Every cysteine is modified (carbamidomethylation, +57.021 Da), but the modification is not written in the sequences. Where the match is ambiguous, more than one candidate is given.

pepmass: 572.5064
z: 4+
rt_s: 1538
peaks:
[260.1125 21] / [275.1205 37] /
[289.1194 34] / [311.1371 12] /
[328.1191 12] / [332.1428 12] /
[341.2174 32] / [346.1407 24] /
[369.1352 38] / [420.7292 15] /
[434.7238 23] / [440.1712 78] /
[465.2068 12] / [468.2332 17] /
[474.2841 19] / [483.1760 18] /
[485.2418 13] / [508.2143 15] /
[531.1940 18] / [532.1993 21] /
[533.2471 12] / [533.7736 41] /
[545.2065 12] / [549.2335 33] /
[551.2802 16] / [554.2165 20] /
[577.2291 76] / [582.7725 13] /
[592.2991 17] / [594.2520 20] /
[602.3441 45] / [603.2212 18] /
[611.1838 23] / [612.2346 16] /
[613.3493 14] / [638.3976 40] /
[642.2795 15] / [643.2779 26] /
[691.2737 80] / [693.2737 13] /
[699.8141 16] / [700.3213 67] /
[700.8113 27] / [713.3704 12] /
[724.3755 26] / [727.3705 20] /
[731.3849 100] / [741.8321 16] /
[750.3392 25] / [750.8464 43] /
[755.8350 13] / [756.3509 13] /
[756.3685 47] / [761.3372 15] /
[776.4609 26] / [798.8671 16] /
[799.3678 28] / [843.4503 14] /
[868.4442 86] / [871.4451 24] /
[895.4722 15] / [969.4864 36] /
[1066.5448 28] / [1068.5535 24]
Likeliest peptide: HACAHNPTGCDPTHEQWIR (prob. 99%)
Calculated mass: 2285.9807 Da; Precursor error: +6.9 ppm; Matched intensity: 54%; Observed mass: 2285.996 Da; Cleavage: one end was not made by the enzyme; Residues the ladder does not order: H1-C3, G9-D11, W17-R19
Fragment ions:
| m/z | ion |
|---|---|
| 474.28 | y3 |
| 602.34 | y4 |
| 731.38 | y5 |
| 868.44 | y6 |
| 434.72 | y6 2+ |
| 969.49 | y7 |
| 1066.54 | y8 |
| 533.77 | y8 2+ |
| 699.81 | y11 2+ |
| 750.34 | y12 2+ |
| 798.87 | y13 2+ |
| 369.14 | b3 |
| 440.17 | b4 |
| 577.23 | b5 |
| 289.12 | b5 2+ |
| 691.27 | b6 |
| 346.14 | b6 2+ |
| 713.37 | y5-H2O |
| 582.77 | y9-NH3 2+ |
| 741.83 | y12-NH3 2+ |
| 545.21 | b10-NH3 2+ |
| 549.23 | a5 |
| 465.21 | internal PTHE |
| 483.18 | internal CAHN |
| 750.85 | y12 2+ isotope |
| 799.37 | y13 2+ isotope |

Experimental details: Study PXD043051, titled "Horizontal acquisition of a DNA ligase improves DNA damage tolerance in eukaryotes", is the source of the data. Species sampled: Adineta vaga. Recorded for this sample: material: whole animal soluble protein extract. The enzyme used for digestion was trypsin. Mass spectrometer: timsTOF Pro.